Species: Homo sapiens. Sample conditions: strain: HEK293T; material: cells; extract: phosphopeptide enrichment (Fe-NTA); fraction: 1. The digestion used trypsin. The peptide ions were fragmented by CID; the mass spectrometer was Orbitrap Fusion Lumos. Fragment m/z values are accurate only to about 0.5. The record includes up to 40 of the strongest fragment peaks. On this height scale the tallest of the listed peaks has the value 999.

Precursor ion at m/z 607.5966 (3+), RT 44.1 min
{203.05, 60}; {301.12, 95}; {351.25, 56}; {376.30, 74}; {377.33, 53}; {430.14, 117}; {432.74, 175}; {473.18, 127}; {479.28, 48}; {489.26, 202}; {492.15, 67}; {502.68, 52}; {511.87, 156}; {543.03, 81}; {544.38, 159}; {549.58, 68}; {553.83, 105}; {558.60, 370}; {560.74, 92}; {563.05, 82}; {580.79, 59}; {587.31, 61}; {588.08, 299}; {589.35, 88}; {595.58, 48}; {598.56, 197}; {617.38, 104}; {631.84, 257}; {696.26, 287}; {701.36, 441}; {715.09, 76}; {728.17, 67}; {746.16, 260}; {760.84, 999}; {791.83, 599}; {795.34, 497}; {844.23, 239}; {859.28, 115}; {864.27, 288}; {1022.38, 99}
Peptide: [TMT6plex]-ENVEYIEREES[Phospho]D
ID confidence: 99%
Precursor mass error: -2.0 ppm; Intensity explained: 65%; Taxon: Homo sapiens; Observed mass: 1819.768 Da; Peptide ends: one end was not made by the enzyme
Peak labels: 760.84 [b10²⁺]; 795.34 [b11-H3PO4²⁺]; 701.36 [b4]; 864.27 [b5]; 696.26 [b9²⁺]; 631.84 [b8²⁺]; 844.23 [y6]; 489.26 [b6²⁺]; 432.74 [b5²⁺]; 544.38 [a3]; 511.87 [y8-H3PO4²⁺]; 473.18 [b2]; 430.14 [y3]; 859.28 [y7-H3PO4]; 553.83 [b7²⁺]; 617.38 [y5-H3PO4]; 1022.38 [y8-H3PO4]; 301.12 [y2]; 560.74 [y8²⁺]; 715.09 [y5]; 203.05 [y2-H3PO4]; 351.25 [b4²⁺]; 479.28 [y7²⁺]